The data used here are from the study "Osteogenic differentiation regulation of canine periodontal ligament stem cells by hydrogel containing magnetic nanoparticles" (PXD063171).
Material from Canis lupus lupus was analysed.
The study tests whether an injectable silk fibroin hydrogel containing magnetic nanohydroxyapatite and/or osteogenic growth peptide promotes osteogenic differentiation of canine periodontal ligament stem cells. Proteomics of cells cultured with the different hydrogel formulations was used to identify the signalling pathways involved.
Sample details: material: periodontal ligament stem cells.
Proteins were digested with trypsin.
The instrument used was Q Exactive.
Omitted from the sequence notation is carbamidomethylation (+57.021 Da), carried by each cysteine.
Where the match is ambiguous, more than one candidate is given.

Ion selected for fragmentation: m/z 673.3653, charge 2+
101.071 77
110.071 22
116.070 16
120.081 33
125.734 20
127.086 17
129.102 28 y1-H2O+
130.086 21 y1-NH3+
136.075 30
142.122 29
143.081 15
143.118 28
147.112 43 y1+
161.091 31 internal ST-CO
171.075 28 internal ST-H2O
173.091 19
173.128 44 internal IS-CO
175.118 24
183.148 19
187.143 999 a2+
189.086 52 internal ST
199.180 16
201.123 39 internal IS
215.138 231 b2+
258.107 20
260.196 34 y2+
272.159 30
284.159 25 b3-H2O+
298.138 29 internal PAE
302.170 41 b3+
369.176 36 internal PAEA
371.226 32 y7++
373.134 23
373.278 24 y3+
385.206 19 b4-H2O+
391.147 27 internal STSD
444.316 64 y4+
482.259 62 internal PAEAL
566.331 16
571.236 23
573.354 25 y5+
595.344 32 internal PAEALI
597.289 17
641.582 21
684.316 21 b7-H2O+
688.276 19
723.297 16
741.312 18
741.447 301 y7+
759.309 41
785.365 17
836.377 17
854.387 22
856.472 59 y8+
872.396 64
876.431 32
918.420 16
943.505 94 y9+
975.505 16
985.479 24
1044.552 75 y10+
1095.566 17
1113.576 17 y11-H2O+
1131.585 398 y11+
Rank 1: TISTSDPAEALIK (0.99)
Modifications: none
Calculated mass: 1344.7137 Da
Intensity explained: 78%
Bonds covered: 10 of 12